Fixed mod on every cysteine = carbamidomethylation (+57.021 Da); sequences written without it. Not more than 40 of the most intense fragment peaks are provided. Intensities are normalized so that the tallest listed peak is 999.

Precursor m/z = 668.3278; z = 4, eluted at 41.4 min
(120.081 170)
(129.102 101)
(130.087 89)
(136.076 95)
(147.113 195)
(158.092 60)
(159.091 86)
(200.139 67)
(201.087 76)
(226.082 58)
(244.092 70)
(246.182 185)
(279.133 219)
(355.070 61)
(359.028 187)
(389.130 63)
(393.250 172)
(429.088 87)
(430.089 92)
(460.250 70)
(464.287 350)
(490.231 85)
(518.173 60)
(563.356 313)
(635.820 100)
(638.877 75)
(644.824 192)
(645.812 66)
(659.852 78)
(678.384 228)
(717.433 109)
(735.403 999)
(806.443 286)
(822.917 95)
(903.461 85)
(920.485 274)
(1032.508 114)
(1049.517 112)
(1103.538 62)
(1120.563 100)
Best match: [Acetyl]-RYYGYTGAFRCLAENAGDVAFVK
P(correct): 0.99
Molecular formula: C121H176N32O35S
Calculated mass: 2669.2697 Da
Explained intensity: 69%
Cleavages seen: 11 of 22
Measured neutral mass: 2669.282 Da
Labelled peaks: 147.113 (y1), 246.182 (y2), 393.250 (y3), 464.287 (y4), 563.356 (y5), 678.384 (y6), 735.403 (y7), 806.443 (y8), 920.485 (y9), 1049.517 (y10), 1120.563 (y11), 129.102 (y1-H2O), 130.087 (y1-NH3), 903.461 (y9-NH3), 1032.508 (y10-NH3), 1103.538 (y11-NH3), 201.087 (int. AE), 226.082 (int. EN-H2O), 244.092 (int. EN), 120.081 (imm(F)), 136.076 (imm(Y))

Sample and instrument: Sample origin: Homo sapiens. Fragmented using HCD.